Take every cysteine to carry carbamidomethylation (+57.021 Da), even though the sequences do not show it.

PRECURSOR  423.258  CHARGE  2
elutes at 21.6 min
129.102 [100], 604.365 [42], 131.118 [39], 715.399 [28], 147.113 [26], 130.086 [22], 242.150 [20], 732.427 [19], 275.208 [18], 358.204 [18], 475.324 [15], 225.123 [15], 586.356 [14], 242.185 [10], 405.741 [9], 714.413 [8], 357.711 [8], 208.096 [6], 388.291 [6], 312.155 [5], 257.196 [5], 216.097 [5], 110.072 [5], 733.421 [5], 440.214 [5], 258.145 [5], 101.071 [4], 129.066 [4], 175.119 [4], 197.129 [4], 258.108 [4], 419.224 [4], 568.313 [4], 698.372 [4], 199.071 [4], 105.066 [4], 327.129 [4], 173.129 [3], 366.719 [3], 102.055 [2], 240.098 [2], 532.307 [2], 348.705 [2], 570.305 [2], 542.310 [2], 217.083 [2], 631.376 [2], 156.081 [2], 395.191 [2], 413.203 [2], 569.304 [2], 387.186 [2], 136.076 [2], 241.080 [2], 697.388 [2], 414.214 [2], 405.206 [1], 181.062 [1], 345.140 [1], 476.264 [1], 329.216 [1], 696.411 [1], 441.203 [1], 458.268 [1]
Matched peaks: imm Q (101.071); imm E (102.055); y1-H2O+ (129.102); y1-NH3+ (130.086); y1+ (147.113); internal-ES-H2O (199.071); internal-ES (217.083); b2-NH3+ (225.123); internal-QE-H2O (240.098); b2+ (242.150); internal-LK (242.185); y2-H2O+ (257.196); internal-QE (258.108); y2+ (275.208); internal-QES-H2O (327.129); internal-SLK (329.216); internal-QES (345.140); y6-H2O++ (357.711); y6-NH3++ (358.204); y6++ (366.719); y3+ (388.291); b4-H2O+ (440.214); b4-NH3+ (441.203); y4+ (475.324); y5-H2O+ (586.356); y5+ (604.365); y6-H2O+ (714.413); y6-NH3+ (715.399); y6+ (732.427)
Candidate sequences:
  LQESLKK: high
PTMs: none | Elemental formula: C37H68N10O12 | Bonds covered: 6 of 6

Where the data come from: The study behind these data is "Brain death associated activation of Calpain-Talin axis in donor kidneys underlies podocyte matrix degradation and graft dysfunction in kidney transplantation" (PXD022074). Species of origin: Homo sapiens. Recorded for this sample: run type: fraction series; material: kidney cortex biopsy, pooled; fraction: gel slice 08. Digestion enzyme: trypsin. MS instrument: Q Exactive HF.